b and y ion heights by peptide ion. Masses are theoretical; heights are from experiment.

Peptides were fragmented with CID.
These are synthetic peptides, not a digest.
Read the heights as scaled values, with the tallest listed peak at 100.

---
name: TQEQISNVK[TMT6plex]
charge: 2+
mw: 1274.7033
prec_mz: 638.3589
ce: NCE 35
mz: [230.114,359.156,376.276,395.255,459.285,475.344,487.215,523.806,587.835,589.387,600.299,676.419,687.331,789.503,801.374,900.442,917.562,1046.604]
intensity: [12,10,100,1,2,24,13,12,2,26,42,73,8,22,8,43,12,20]
label: ["b2","b3","y1","y5++","y6++","y2","b4","y7++","y8++","y3","b5","y4","b6","y5","b7","b8","y6","y7"]

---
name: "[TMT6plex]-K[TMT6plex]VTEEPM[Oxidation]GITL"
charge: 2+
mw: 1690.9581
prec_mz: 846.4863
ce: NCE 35
mz: [523.318,571.845,587.428,645.362,647.343,673.873,686.497,730.415,780.939,787.544,916.587,1045.629]
intensity: [7,2,5,12,12,30,2,100,42,2,9,35]
label: ["b5++","b6++","b1","b7++","y6","b8++","b2","b9++","b10++","b3","b4","b5"]

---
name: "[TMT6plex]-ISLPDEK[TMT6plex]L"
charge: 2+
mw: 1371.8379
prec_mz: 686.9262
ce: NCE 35
mz: [343.254,430.286,489.360,515.803,543.370,618.402,621.379,640.423,733.429,755.450,830.482,884.493,943.566,1030.598]
intensity: [46,60,36,24,68,100,51,3,5,71,87,14,11,35]
label: ["b1","b2","y2","y7++","b3","y3","b7++","b4","y4","b5","y5","b6","y6","y7"]

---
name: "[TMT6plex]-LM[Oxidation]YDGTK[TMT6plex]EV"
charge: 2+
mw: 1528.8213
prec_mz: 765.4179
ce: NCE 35
mz: [343.254,642.357,705.434,706.878]
intensity: [33,33,100,67]
label: ["b1","b7++","y4","b8++"]

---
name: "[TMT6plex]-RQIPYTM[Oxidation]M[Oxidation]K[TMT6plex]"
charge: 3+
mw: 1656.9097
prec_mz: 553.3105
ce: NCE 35
mz: [376.276,444.269,494.793,516.259,523.311,568.310,627.414]
intensity: [50,50,100,100,100,50,50]
label: ["y1","b5++","b6++","y6++","y2","b7++","b3"]

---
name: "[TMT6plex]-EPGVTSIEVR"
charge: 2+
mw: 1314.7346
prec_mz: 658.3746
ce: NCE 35
mz: [274.187,359.213,456.266,479.272,513.287,516.314,603.346,612.355,704.394,713.403,800.435,803.462,860.484,913.519,957.536,1042.562,1141.630]
intensity: [35,50,1,1,5,3,2,7,6,5,7,2,3,9,100,50,8]
label: ["y2","b1","b2","y9++","b3","y4","y5","b4","y6","b5","b6","y7","y8","b7","y9","b8","b9"]

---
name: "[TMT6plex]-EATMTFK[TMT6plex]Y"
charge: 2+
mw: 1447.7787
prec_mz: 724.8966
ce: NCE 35
mz: [359.213,430.250,459.751,510.275,531.298,539.339,545.794,634.360,662.338,686.407,763.386,787.455,910.454,918.496,1019.543,1090.580]
intensity: [40,25,1,1,32,29,3,100,31,30,24,47,18,37,41,50]
label: ["b1","b2","y5++","y6++","b3","y2","y7++","b7++","b4","y3","b5","y4","b6","y5","y6","y7"]

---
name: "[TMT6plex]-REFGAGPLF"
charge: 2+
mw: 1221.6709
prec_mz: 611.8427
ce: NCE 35
mz: [279.170,360.206,376.223,386.271,395.724,424.235,433.245,472.761,515.314,529.303,561.303,662.382,708.372,719.404,790.441,847.462,944.515,1057.599]
intensity: [3,2,4,5,5,11,5,77,100,94,2,3,5,4,9,16,3,7]
label: ["y2","b4++","y3","b1","b5++","b6++","y4","b7++","b2","b8++","y6","b3","y7","b4","b5","b6","b7","b8"]

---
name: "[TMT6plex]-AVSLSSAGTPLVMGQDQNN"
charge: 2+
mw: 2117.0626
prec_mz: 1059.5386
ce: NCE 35
mz: [375.162,400.276,487.308,490.189,600.392,618.248,675.269,687.424,774.456,806.310,845.493,902.514,905.378,1003.562,1018.462,1115.515,1213.699,1216.563,1273.584,1312.767,1344.621,1431.653,1443.808,1500.829,1518.685,1628.888,1631.769,1718.801,1743.915,1871.973]
intensity: [1,7,4,4,10,1,18,10,11,44,30,8,22,100,3,87,22,6,25,44,6,5,21,3,5,4,1,4,2,1]
label: ["y3","b2","b3","y4","b4","y5","y6","b5","b6","y7","b7","b8","y8","b9","y9","y10","b11","y11","y12","b12","y13","y14","b13","b14","y15","b15","y16","y17","b16","b17"]

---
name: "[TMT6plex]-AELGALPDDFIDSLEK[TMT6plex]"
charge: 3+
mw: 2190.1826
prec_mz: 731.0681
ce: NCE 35
mz: [376.276,430.250,467.276,505.318,540.811,543.334,600.355,618.402,671.393,704.364,705.434,760.906,784.477,820.461,933.545,1111.583,1258.652,1371.736]
intensity: [32,1,2,100,1,2,3,9,10,17,12,1,34,12,2,3,3,2]
label: ["y1","b2","y6++","y2","y7++","b3","b4","y3","b5","y10++","y4","y11++","b6","y5","y6","b9","b10","b11"]

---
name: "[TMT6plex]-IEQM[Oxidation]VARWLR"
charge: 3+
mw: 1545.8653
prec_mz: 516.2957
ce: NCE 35
mz: [175.119,343.254,472.297,538.295,600.355,630.383,686.884]
intensity: [33,33,100,67,67,33,67]
label: ["y1","b1","b2","y8++","b3","y4","b9++"]

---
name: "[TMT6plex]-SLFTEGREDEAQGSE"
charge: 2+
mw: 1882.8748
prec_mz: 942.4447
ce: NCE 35
mz: [317.202,420.173,430.286,491.210,510.787,575.309,577.355,620.252,632.822,678.402,697.344,732.862,735.279,796.891,807.445,825.402,864.466,868.918,1020.423,1077.444,1149.610,1206.487,1264.637,1307.535,1393.680,1454.603,1464.717,1567.687,1592.775]
intensity: [9,3,13,2,5,6,18,3,100,11,38,16,1,63,44,37,6,50,8,50,5,9,28,23,11,24,12,14,3]
label: ["b1","y4","b2","y5","b7++","b8++","b3","y6","b9++","b4","b10++","b11++","y7","b12++","b5","b13++","b6","b14++","y9","y10","b8","y11","b9","y12","b10","y13","b11","y14","b12"]

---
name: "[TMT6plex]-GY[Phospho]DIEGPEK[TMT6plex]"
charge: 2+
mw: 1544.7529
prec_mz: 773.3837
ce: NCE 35
mz: [287.192,376.276,505.318,530.221,602.371,645.248,659.393,758.332,788.435,887.375,901.519,944.396,1016.546,1041.449,1170.492,1259.576]
intensity: [2,33,4,5,22,99,100,18,16,81,78,20,6,2,26,2]
label: ["b1","y1","y2","b2","y3","b3","y4","b4","y5","b5","y6","b6","y7","b7","b8","y8"]

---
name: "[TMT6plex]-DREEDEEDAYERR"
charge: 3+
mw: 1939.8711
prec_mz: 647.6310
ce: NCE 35
mz: [230.635,331.220,345.197,347.685,380.195,405.199,437.709,460.263,469.720,502.230,534.241,566.751,591.755,623.326,624.265,630.341,656.276,694.363,720.797,741.315,759.383,798.848,805.836,809.390,874.410,883.887,938.433,1003.453,1247.522,1610.666]
intensity: [6,5,2,13,1,5,8,5,5,6,24,14,7,9,27,100,3,2,3,3,2,4,15,1,13,29,1,2,2,1]
label: ["y3++","y2","b1","y5++","b4++","y6++","b5++","y3","y7++","b6++","y8++","b7++","y9++","y4","b8++","b3","y10++","y5","y11++","b10++","b4","y12++","b11++","y6","b5","b12++","y7","b6","b8","b11"]